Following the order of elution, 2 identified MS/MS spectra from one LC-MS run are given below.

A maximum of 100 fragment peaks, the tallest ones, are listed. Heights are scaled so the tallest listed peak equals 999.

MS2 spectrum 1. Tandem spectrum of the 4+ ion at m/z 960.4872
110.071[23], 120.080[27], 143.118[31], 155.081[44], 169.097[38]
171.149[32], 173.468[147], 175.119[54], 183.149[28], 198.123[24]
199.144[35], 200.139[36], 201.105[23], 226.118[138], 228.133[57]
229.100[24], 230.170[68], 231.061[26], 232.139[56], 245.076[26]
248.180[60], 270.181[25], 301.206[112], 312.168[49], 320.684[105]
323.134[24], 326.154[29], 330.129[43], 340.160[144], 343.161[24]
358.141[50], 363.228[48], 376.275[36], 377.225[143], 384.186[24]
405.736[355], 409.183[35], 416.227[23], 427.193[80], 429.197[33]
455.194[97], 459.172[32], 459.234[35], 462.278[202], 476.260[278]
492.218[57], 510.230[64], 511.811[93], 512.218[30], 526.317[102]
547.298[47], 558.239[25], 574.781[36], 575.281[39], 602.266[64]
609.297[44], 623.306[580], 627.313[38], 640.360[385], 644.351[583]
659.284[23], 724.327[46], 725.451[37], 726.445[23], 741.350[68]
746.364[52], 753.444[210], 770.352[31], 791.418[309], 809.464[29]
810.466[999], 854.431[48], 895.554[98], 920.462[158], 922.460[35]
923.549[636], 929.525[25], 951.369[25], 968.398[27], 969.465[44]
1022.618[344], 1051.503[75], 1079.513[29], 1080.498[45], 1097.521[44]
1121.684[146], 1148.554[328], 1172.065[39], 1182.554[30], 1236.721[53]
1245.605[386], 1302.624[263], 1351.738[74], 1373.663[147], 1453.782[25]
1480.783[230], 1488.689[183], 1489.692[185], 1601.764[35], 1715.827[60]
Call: (tmt)-APQNLGIVVDDEP(ox)QNSTVNIDAGPPMEFPAPFGR at M+1
P(correct): 0.90
Other candidates: none in contention
Modifications: a TMT 6/10/11-plex tag on the N-terminus and oxidation on P13
Peak assignments: 810.466 -> b6, 923.549 -> b7, 644.351 -> y6, 623.306 -> y11 2+, 1245.605 -> y11, 640.360 -> b4, 1022.618 -> b8, 1148.554 -> y10, 791.418 -> y7, 476.260 -> y4, 1302.624 -> y12, 1480.783 -> b12, 753.444 -> b5, 1489.692 -> y14 isotope, 1488.689 -> y14, 920.462 -> y8, 1373.663 -> y13, 1121.684 -> b9, 340.160 -> PQN internal, 226.118 -> PQ internal, 301.206 -> b1, 526.317 -> b3, 895.554 -> a7, 455.194 -> PPME internal, 1051.503 -> y9, 1351.738 -> b11, 230.170 -> cleaved tag, 602.266 -> PPMEF internal, 1715.827 -> y16, 228.133 -> NL internal, 232.139 -> y2, 175.119 -> y1, 1236.721 -> b10, 358.141 -> PME internal, 547.298 -> y5, 155.081 -> GP internal, 330.129 -> VDD internal, 575.281 -> y10 2+ isotope, 169.097 -> PA internal, 725.451 -> a5, 574.781 -> y10 2+, 200.139 -> NL-CO internal, 459.234 -> y4-NH3, 1601.764 -> y15, 199.144 -> VV internal, 429.197 -> VVDD internal, 171.149 -> VV-CO internal, 459.172 -> VDDE internal, 326.154 -> PPM internal, 120.080 -> imm F, 231.061 -> DD internal, 245.076 -> DE internal, 270.181 -> GIV internal, 343.161 -> NID internal, 229.100 -> PM internal, 198.123 -> PQ-CO internal, 201.105 -> PM-CO internal

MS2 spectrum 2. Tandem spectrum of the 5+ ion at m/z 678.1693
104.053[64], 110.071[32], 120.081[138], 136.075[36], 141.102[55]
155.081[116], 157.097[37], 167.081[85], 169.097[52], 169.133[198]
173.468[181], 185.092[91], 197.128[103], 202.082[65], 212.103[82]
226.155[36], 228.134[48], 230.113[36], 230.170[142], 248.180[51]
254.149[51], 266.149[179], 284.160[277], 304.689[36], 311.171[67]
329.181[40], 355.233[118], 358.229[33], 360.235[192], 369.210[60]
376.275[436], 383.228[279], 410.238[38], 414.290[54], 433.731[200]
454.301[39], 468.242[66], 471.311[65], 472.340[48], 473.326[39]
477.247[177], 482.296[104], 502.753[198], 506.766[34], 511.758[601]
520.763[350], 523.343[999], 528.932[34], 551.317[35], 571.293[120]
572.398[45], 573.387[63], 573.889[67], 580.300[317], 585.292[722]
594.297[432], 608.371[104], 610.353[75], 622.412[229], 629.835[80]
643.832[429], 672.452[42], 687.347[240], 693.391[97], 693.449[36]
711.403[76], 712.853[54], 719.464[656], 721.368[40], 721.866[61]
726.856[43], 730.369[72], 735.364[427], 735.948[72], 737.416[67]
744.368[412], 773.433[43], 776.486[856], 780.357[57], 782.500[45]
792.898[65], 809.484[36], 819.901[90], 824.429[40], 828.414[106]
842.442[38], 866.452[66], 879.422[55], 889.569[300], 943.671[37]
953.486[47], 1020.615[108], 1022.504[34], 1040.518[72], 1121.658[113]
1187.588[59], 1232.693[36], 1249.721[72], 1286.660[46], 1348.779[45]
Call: (tmt)-QLHEESSFVSNPAPSVVVQTMLGPVFK(tmt) at M+1
P(correct): 0.99
Other candidates: none in contention
Modifications: a TMT 6/10/11-plex tag on the N-terminus and a TMT 6/10/11-plex tag on K27
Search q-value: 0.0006
Peak assignments: 523.343 -> y2, 776.486 -> y5, 585.292 -> b8-H2O 2+, 719.464 -> y4, 511.758 -> b7-H2O 2+, 376.275 -> y1, 594.297 -> b8 2+, 643.832 -> b9 2+, 735.364 -> b11-H2O 2+, 744.368 -> b11 2+, 520.763 -> b7 2+, 889.569 -> y6, 383.228 -> PSVV internal, 284.160 -> PSV internal, 687.347 -> b10 2+, 622.412 -> y3, 433.731 -> b5 2+, 169.133 -> PV-CO internal, 360.235 -> y4 2+, 266.149 -> PAP internal, 477.247 -> b6 2+, 230.170 -> cleaved tag, 120.081 -> imm F, 155.081 -> GP internal, 1121.658 -> y8, 1020.615 -> y7, 828.414 -> b13 2+, 608.371 -> b3, 482.296 -> PSVVV internal, 197.128 -> PV internal, 185.092 -> PS internal, 819.901 -> b13-NH3 2+, 167.081 -> PS-H2O internal, 212.103 -> NP internal, 610.353 -> PSVVVQ internal, 1040.518 -> b7, 1249.721 -> y9, 311.171 -> VQT-H2O internal, 737.416 -> b4, 866.452 -> b5, 468.242 -> b6-H2O 2+, 792.898 -> b12 2+, 471.311 -> b2, 202.082 -> SN internal, 104.053 -> imm M, 369.210 -> b4 2+, 1187.588 -> b8, 141.102 -> PA-CO internal, 169.097 -> PA internal, 254.149 -> GPV internal, 228.134 -> VQ internal, 953.486 -> b6, 1286.660 -> b9, 1348.779 -> y10, 329.181 -> VQT internal, 157.097 -> PS-CO internal, 230.113 -> QT internal, 1232.693 -> y9-NH3, 304.689 -> b3 2+, 551.317 -> PAPSVV internal, 1022.504 -> b7-H2O, 358.229 -> b1, 110.071 -> imm H

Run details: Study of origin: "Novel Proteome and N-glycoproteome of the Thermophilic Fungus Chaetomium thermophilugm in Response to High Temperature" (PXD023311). The sample was sourced from Thermochaetoides thermophila. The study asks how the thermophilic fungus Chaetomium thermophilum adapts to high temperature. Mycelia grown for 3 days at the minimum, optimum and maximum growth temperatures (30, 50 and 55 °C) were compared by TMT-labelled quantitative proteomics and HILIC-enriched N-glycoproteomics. Sample details: strain: CGMCC 3.17990; material: mycelium; medium: CCM medium; time: 3 days growth; temperature: 30, 50 and 55 °C mixed in one TMT set; fraction: 17. Peptides were generated by digestion with trypsin. The instrument in this experiment was Q Exactive Plus; ions were fragmented by HCD.